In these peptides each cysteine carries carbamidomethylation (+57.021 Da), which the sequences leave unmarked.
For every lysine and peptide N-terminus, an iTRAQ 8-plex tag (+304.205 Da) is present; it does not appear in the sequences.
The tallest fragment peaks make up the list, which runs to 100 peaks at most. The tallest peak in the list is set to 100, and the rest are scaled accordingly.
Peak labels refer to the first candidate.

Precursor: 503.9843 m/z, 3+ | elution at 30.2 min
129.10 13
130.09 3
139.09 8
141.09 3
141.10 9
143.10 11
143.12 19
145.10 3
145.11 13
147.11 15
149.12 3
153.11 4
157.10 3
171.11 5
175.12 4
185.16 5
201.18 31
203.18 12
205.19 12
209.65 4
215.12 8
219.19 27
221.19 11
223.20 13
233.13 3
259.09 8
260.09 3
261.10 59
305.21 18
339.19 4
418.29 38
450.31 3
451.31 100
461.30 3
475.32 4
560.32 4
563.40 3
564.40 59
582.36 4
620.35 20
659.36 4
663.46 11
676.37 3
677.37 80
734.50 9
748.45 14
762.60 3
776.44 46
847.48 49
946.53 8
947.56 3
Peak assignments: internal GV-CO (129.10), internal VA-CO (143.12), internal GV (157.10), internal VA (171.11), intact tag (305.21), b1 (418.29), y1 (451.31), y2 (564.40), b3 (620.35), b4-H2O (659.36), y3 (663.46), b4 (677.37), y4 (734.50), a5 (748.45), b5 (776.44), b6 (847.48), b7 (946.53)
Proposed sequence: LSDGVAVIK, about even; LSDGVAVLK, less likely
Leucine and isoleucine cannot be told apart here.
Precursor neutral mass: 1508.931 Da

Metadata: Protein cleavage by trypsin. Measured on Q Exactive.